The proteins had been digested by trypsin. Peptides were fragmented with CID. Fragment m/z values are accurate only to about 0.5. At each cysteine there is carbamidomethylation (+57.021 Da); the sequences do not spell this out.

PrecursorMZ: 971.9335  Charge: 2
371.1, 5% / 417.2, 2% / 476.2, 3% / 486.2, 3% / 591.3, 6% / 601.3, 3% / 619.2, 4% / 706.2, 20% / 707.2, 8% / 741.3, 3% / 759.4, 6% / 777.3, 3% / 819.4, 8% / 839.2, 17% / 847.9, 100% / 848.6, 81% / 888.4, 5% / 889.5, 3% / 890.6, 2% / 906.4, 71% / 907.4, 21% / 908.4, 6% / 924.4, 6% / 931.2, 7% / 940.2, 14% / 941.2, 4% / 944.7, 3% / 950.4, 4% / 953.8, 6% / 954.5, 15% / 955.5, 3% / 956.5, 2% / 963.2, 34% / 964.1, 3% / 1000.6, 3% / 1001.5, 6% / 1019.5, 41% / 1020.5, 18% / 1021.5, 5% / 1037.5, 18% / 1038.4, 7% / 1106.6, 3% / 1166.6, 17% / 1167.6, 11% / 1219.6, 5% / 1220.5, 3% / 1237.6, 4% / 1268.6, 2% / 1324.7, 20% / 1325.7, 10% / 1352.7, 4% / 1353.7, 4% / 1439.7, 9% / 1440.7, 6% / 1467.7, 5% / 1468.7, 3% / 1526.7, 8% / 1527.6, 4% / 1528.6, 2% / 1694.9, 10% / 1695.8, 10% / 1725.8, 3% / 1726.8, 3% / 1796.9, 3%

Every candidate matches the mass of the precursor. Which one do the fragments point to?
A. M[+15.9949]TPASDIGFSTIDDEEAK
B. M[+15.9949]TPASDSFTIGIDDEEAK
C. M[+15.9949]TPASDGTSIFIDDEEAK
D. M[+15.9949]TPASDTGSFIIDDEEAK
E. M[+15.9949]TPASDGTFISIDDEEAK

Candidate E, M[+15.9949]TPASDGTFISIDDEEAK. Matches (b and y ions) = 16 for A, 17 for B, 18 for C, 18 for D and 22 for E.

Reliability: very strong
Interpreted peaks: 417.2 [b4]; 486.2 [b5-H2O]; 601.3 [b6-H2O]; 619.2 [b6]; 706.2 [y6]; 707.2 [y6 iso1]; 759.4 [b8-H2O]; 777.3 [b8]; 819.4 [y7]; 839.2 [y16-H2O++]; 847.9 [y16++]; 888.4 [y8-H2O]; 889.5 [y8-H2O iso1]; 906.4 [y8]; 907.4 [y8 iso1]; 924.4 [b9]; 963.2 [precursor-H2O++]; 1001.5 [y9-H2O]; 1019.5 [y9]; 1020.5 [y9 iso1]; 1037.5 [b10]; 1038.4 [b10 iso1]; 1106.6 [b11-H2O]; 1166.6 [y10]; 1167.6 [y10 iso1]; 1219.6 [b12-H2O]; 1220.5 [b12-H2O iso1]; 1237.6 [b12]; 1324.7 [y12]; 1325.7 [y12 iso1]; 1352.7 [b13]; 1353.7 [b13 iso1]; 1439.7 [y13]; 1440.7 [y13 iso1]; 1467.7 [b14]; 1468.7 [b14 iso1]; 1526.7 [y14]; 1527.6 [y14 iso1]; 1694.9 [y16]; 1695.8 [y16 iso1]; 1725.8 [b16]; 1726.8 [b16 iso1]; 1796.9 [b17]